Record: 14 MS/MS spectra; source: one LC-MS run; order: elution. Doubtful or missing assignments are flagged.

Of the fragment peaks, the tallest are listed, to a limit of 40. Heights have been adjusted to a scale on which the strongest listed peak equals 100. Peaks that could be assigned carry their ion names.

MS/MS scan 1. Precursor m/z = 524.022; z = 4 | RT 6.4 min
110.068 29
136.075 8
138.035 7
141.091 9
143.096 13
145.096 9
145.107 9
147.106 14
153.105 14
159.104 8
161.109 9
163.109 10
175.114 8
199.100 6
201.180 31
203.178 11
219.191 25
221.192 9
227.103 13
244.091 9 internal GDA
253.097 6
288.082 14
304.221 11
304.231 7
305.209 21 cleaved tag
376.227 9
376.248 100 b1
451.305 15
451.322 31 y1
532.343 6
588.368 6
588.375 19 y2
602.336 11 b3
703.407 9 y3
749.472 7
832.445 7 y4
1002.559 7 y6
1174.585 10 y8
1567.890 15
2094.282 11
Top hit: [iTRAQ8plex]-APETTNGDAVEDHK[iTRAQ8plex] with an M+1 precursor 50% / [iTRAQ8plex]-APETTN[Deamidated]GDAVEDHK[iTRAQ8plex] 40%
Source protein: Nucleolar protein 56 (Ahy_B01g054228, A0A445ATJ3)
Position in protein: 475-488

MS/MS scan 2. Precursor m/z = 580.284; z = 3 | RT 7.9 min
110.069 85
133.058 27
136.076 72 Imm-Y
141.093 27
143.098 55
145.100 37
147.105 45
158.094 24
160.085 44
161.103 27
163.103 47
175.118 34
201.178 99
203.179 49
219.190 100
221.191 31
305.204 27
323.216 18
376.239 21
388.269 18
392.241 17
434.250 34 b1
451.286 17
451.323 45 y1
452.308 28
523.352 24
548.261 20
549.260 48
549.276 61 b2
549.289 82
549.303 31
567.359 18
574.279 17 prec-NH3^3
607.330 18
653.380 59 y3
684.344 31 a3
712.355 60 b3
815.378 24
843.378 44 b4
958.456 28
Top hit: [iTRAQ8plex]-EDYMNQSDK[iTRAQ8plex] with an M+1 precursor 75% / [iTRAQ8plex]-EDYMN[Deamidated]QSDK[iTRAQ8plex] 15% / [iTRAQ8plex]-EDYMNQ[Deamidated]SDK[iTRAQ8plex] 5%

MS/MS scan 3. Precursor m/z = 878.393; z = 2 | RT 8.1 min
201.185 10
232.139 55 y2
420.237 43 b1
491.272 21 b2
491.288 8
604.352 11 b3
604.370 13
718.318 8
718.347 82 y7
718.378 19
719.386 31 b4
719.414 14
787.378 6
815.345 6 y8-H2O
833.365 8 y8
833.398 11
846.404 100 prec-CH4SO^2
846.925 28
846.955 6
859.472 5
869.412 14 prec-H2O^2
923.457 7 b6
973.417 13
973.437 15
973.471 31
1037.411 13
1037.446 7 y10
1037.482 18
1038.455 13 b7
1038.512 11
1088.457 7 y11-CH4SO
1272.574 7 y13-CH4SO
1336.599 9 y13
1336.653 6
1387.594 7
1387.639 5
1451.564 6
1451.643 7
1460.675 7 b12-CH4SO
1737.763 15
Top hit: [iTRAQ8plex]-DAIDGM[Oxidation]N[Deamidated]GSNLDGR 99%
Order not shown by the fragments: G5-M6, G8-D12, G13-R14

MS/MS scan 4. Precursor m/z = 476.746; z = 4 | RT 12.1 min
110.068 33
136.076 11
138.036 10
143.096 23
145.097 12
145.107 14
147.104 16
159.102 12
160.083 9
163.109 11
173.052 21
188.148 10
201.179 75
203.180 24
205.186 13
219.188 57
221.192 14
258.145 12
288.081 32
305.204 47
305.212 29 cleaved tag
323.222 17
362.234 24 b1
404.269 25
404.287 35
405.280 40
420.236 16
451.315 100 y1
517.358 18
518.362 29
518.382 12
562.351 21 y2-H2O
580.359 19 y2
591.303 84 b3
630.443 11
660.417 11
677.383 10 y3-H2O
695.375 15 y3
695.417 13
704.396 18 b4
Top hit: [iTRAQ8plex]-GDNINGDAFDEK[iTRAQ8plex] with an M+1 precursor 70% / [iTRAQ8plex]-GDNIN[Deamidated]GDAFDEK[iTRAQ8plex] 30%

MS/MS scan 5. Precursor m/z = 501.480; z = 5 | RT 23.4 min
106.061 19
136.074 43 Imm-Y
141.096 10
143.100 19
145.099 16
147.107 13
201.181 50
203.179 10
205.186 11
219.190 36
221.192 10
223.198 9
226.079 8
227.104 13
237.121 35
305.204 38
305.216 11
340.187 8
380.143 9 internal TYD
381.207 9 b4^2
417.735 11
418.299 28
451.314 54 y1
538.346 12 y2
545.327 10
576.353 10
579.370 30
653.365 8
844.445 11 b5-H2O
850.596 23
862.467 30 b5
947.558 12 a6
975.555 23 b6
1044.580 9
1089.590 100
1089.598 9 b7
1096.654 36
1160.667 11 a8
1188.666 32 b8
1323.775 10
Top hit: [iTRAQ8plex]-RN[Deamidated]GQTLNVLVTYDANSK[iTRAQ8plex] with an M+1 precursor 50% / [iTRAQ8plex]-RDGQTLNVLVTYDANSK[iTRAQ8plex] with an M+1 precursor 20% / [iTRAQ8plex]-RN[Deamidated]GQTLNVLVTYDAN[Deamidated]SK[iTRAQ8plex] 15%

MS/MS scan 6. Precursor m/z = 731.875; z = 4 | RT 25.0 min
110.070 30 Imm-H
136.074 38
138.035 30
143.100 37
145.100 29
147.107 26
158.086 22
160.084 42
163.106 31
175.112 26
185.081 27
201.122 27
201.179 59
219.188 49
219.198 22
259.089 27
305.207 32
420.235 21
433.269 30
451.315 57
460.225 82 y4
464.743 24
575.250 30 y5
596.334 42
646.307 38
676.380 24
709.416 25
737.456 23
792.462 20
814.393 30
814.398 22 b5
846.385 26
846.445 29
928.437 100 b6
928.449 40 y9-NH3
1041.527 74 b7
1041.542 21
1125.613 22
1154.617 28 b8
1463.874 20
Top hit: [iTRAQ8plex]-HADADNILVIQQGQATVTVAN[Deamidated]GNNR 90%
Order not shown by the fragments: H1-D5, V9-A20, G22-R25

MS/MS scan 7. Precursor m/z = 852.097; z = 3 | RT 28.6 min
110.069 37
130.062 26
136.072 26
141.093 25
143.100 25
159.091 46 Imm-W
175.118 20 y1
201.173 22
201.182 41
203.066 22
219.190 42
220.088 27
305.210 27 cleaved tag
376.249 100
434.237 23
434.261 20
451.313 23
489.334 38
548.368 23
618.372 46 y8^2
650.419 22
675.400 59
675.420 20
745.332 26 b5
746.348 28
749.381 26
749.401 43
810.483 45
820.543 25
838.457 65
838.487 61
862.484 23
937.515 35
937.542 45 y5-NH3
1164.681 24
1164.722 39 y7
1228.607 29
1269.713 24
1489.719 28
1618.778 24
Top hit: [iTRAQ8plex]-GD[Dehydrated]GDNWTADTAPIEAFK[iTRAQ8plex]R 20% / [iTRAQ8plex]-GDGD[Dehydrated]NWTADTAPIEAFK[iTRAQ8plex]R 20%

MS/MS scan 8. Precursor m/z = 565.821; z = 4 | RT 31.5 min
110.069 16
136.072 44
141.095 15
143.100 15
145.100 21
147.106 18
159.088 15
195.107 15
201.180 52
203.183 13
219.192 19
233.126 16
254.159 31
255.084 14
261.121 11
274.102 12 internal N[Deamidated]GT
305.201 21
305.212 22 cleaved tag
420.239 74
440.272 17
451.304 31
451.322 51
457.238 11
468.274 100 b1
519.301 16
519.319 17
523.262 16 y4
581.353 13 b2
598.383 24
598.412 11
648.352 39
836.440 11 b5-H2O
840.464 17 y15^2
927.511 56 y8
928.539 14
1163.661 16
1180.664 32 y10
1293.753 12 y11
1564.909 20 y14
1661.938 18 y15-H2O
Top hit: [iTRAQ8plex]-YIN[Deamidated]GTIIPRPPPIQYGR 65%

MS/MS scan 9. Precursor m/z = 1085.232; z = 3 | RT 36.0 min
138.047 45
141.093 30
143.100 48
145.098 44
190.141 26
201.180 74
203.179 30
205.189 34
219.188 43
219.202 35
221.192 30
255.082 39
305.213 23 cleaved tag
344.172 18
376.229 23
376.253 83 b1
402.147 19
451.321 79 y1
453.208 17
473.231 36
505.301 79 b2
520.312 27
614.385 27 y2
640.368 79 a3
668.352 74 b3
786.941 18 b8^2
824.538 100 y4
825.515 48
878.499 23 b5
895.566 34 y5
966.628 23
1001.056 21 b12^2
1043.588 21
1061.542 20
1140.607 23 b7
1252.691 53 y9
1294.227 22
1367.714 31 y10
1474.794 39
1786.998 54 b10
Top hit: [iTRAQ8plex]-AEYPIFDK[iTRAQ8plex]VDVN[Deamidated]GNDAAPLYK[iTRAQ8plex] with an M+1 precursor 90%
Order not shown by the fragments: P4-I5, F6-D7, V9-D10, G13-A16, P18-L19

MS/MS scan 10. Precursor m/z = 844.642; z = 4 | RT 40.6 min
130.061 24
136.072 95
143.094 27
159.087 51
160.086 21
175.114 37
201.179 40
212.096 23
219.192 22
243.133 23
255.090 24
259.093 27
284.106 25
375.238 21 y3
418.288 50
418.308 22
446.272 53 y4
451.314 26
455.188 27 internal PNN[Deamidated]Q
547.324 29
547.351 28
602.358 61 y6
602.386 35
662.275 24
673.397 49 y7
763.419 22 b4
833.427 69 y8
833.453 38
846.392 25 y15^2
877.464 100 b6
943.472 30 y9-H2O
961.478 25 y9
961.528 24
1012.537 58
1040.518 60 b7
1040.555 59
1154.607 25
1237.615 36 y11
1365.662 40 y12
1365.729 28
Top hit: [iTRAQ8plex]-IESEGGYIETWNPNN[Deamidated]QEFQC[Carbamidomethyl]AGVALSR with an M+1 precursor 45% / [iTRAQ8plex]-IESEGGYIETWN[Deamidated]PNN[Deamidated]QEFQC[Carbamidomethyl]AGVALSR 20% / [iTRAQ8plex]-IESEGGYIETWN[Deamidated]PN[Deamidated]NQEFQC[Carbamidomethyl]AGVALSR 10%

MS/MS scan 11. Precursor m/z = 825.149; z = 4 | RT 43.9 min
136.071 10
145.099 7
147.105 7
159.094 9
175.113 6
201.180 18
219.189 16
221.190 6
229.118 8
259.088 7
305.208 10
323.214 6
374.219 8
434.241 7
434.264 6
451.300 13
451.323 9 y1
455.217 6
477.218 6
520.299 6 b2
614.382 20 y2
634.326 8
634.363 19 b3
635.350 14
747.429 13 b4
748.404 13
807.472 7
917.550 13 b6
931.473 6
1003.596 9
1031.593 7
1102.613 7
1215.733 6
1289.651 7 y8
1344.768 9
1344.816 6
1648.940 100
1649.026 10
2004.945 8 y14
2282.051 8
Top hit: [iTRAQ8plex]-TNNIVAVEFDTFTNHGYQDPDYK[iTRAQ8plex] with an M+1 precursor 50% / [iTRAQ8plex]-TNNIVAVEFDTFTN[Deamidated]HGYQDPDYK[iTRAQ8plex] 30%

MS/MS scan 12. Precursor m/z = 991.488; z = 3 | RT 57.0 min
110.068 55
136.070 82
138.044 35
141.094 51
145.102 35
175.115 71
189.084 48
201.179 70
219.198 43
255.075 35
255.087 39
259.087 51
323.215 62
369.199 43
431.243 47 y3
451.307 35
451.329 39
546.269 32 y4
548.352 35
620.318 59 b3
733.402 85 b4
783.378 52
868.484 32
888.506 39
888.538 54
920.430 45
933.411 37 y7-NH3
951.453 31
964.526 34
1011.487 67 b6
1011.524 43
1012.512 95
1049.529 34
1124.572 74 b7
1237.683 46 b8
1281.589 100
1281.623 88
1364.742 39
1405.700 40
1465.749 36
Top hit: [iTRAQ8plex]-AEDLYDLIN[Deamidated]TIIQDVQFEDQQR with an M+1 precursor 70% / [iTRAQ8plex]-AEDLYDLIN[Deamidated]TIIQ[Deamidated]DVQFEDQQR 5%

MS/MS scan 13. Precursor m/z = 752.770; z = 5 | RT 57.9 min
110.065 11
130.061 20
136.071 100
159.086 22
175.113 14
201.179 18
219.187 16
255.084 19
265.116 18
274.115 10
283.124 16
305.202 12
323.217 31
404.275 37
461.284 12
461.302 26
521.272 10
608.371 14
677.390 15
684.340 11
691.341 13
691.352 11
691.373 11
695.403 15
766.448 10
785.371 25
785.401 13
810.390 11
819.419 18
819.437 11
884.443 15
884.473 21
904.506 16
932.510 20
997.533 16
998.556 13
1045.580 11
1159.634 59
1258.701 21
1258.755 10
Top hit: not identified

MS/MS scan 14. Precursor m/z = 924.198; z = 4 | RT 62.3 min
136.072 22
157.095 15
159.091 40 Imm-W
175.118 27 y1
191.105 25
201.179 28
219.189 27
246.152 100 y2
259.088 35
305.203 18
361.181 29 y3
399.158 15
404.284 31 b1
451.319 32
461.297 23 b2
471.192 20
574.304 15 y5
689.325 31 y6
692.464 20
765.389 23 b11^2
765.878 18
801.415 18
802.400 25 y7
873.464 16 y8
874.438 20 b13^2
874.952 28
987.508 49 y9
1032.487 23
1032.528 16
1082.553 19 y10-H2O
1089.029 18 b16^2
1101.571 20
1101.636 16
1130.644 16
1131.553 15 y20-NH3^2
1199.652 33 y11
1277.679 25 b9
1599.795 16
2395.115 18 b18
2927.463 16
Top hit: [iTRAQ8plex]-VGPETENVFHDAFWENMSVVINALDNVN[Deamidated]AR with an M+1 precursor 75% / [iTRAQ8plex]-VGPETEN[Deamidated]VFHDAFWENMSVVINALDNVN[Deamidated]AR 10%
Source protein: E1 ubiquitin-activating enzyme (Ahy_A07g032472, A0A445C6Y4)
Position in protein: 682-711

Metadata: Sample source (organism): Arachis hypogaea. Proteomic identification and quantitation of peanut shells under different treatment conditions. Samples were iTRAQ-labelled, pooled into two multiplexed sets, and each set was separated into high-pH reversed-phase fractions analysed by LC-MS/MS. Recorded for this sample: run type: fraction series; material: shell; extract: high-pH reversed-phase peptide fraction; itraq channels: mixed treatment conditions. Proteolytic enzyme: trypsin. The mass spectrometer was TripleTOF 5600.